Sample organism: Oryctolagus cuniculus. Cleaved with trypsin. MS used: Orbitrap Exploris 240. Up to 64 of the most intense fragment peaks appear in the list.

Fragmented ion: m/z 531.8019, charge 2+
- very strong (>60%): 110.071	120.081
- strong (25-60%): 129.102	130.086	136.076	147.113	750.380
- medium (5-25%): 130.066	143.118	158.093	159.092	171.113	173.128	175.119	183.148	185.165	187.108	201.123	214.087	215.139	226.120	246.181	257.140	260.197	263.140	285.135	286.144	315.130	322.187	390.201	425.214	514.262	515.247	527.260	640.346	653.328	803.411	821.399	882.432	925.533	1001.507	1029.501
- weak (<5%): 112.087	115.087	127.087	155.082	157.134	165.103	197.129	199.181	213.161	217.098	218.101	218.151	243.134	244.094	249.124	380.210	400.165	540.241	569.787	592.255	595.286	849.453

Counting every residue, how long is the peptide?
A total of 8 residues.

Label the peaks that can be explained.
y1 147.113 | y2 260.197 | y7 925.533 | b2 285.135 | b4 527.260 | b5 640.346 | b6 803.411 | y1-H2O 129.102 | y1-NH3 130.086 | b3-H2O 380.210 | a2 257.140 | int(LE-CO) 215.139 | int(LE) 243.134 | int(FLE) 390.201 | imm. H 110.071 | imm. F 120.081 | imm. Y 136.076

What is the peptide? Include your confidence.
HFLELYLK
P(correct): 99%